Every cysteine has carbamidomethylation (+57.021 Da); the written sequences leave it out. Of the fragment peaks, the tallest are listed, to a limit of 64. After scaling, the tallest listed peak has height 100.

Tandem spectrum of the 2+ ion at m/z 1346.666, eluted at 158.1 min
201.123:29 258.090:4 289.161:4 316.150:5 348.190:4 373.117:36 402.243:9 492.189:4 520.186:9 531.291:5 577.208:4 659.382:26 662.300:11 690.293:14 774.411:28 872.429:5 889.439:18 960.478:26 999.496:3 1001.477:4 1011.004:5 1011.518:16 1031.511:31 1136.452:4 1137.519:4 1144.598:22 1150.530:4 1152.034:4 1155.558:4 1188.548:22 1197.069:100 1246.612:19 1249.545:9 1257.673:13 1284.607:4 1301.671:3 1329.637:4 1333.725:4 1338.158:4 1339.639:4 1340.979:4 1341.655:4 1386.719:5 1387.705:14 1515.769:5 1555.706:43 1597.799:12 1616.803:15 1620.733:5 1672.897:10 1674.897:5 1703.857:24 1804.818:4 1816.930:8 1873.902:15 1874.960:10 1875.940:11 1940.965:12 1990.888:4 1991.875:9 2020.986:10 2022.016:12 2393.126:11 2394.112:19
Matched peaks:
* 289.161 = y2
* 402.243 = y3
* 531.291 = y4
* 659.382 = y5
* 774.411 = y6
* 889.439 = y7
* 960.478 = y8
* 1031.511 = y9
* 1144.598 = y10
* 1257.673 = y11
* 1386.719 = y12
* 1515.769 = y13
* 1616.803 = y14
* 1703.857 = y15
* 1816.930 = y16
* 2020.986 = y18
* 1011.004 = y18²⁺
* 2393.126 = y21
* 1197.069 = y21²⁺
* 1246.612 = y22²⁺
* 201.123 = b2
* 1188.548 = y21-NH3²⁺
* 1137.519 = b21-NH3²⁺
* 1338.158 = parent-NH3²⁺
* 258.090 = internal-PC
* 373.117 = internal-PCD
* 520.186 = internal-PCDF
* 577.208 = internal-PCDFG
* 690.293 = internal-PCDFGL
* 2394.112 = y21 isotope
Assignment: TVVPCDFGLSTEEILAADDKELNR
Reliability: almost certain, 99%
Competing matches: none close
Mods: only the fixed ones; Matched intensity: 66%; Neutral mass: 2691.317 Da

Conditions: Sample origin: Homo sapiens. Sample conditions: strain: LoVo. Protein cleavage by trypsin. Which fragmentation method? HCD.